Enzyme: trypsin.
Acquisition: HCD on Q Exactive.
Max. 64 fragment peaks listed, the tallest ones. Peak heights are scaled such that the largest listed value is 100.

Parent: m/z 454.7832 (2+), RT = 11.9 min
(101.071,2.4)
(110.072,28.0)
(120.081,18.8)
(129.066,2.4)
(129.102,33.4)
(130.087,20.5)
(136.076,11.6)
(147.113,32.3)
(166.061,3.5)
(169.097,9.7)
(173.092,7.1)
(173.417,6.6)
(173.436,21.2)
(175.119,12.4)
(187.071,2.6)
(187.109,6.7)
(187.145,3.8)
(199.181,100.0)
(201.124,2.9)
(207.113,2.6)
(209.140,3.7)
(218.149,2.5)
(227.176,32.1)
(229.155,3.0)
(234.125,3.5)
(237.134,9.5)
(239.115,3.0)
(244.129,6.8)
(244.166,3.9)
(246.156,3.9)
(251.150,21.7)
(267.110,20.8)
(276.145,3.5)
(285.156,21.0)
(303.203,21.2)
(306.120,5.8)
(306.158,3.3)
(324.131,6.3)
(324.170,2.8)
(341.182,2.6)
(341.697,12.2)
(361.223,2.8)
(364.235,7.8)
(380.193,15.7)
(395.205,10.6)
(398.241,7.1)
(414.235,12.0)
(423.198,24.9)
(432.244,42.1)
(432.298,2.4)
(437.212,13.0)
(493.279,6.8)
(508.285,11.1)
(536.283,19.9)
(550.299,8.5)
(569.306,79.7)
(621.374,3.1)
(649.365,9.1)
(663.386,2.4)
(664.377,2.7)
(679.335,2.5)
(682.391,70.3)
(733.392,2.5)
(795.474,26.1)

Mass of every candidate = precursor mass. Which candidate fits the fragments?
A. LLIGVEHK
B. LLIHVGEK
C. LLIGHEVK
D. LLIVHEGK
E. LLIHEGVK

E, peptide LLIHEGVK. Tally of matched b and y ions: 8 for A, 9 for B, 9 for C, 8 for D and 11 for E.

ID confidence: 99%
Fragment annotation:
147.113	y1
303.203	y3
432.244	y4
569.306	y5
285.156	y5²⁺
682.391	y6
341.697	y6²⁺
795.474	y7
398.241	y7²⁺
227.176	b2
663.386	b6
129.102	y1-H2O
130.087	y1-NH3
229.155	y2-NH3
414.235	y4-H2O
664.377	y6-H2O
199.181	a2
187.071	int EG
239.115	int HE-CO
251.150	int IH
267.110	int HE
306.120	int HEG-H2O
324.131	int HEG
364.235	int LIH
380.193	int IHE
423.198	int HEGV
493.279	int LIHE
110.072	immonium H